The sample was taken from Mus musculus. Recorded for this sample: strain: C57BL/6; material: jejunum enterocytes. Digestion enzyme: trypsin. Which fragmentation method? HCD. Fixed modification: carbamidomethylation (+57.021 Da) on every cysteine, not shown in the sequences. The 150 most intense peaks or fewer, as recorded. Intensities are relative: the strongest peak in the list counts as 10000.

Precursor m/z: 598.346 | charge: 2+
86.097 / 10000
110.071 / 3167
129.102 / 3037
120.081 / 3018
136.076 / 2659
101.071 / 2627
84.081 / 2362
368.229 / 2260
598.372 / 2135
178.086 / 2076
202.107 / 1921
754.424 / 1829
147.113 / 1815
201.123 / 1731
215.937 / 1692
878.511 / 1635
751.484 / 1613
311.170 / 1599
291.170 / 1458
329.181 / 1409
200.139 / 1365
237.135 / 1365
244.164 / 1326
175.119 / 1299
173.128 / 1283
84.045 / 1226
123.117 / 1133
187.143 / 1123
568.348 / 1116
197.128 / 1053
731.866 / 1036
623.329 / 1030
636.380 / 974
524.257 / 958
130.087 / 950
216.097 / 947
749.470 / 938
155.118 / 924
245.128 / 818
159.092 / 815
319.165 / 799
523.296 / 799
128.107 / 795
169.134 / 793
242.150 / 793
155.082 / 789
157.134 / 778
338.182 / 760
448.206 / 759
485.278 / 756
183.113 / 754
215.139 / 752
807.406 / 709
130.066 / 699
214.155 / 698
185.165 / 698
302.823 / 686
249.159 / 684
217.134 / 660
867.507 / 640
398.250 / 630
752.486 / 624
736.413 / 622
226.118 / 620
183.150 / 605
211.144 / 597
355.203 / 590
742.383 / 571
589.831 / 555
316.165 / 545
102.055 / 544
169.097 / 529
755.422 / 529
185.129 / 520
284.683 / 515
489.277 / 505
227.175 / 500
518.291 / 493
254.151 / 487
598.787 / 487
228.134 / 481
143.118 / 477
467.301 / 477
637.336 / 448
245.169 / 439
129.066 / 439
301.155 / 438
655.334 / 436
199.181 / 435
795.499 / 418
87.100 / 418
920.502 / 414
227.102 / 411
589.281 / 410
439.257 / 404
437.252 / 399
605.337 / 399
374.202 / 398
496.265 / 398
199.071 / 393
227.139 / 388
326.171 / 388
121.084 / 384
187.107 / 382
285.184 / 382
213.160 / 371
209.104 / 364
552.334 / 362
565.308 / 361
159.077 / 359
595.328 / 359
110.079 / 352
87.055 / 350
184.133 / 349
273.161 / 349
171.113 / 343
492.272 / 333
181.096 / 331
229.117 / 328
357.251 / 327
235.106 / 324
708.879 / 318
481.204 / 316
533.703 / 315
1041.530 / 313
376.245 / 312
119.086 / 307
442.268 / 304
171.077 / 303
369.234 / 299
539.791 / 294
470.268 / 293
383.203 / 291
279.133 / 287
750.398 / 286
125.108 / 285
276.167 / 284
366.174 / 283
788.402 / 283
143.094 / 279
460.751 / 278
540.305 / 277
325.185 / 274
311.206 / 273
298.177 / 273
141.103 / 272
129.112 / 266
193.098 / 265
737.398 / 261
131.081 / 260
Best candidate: LSQIWTVHVL
How sure: 99%
Mods: none
Chemical formula: C57H90N14O14
Calculated monoisotopic mass: 1194.6761 Da
Intensity explained: 30%
Backbone bonds with an ion: 6 of 9
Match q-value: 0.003
Protein: Crystallin beta-gamma domain containing 2 (Crybg2, A0A2I3BQG2)
Neutral mass: 1194.677 Da
Ions assigned: 84.05 imm. Q-NH3, 86.10 imm. L/I, 87.10 imm. L/I+i, 101.07 imm. Q, 110.07 imm. H, 159.09 imm. W, 173.13 a2, 183.11 b2-H2O, 201.12 b2, 213.16 y2-H2O, 311.17 b3-H2O, 329.18 b3, 338.18 internal-TVH, 368.23 y3, 369.23 y3+i, 437.25 internal-TVHV, 442.27 b4, 467.30 y4, 489.28 y8-H2O^2, 524.26 internal-WTVH, 568.35 y5, 589.83 p-NH3^2, 736.41 y6-H2O, 754.42 y6, 755.42 y6+i, 867.51 y7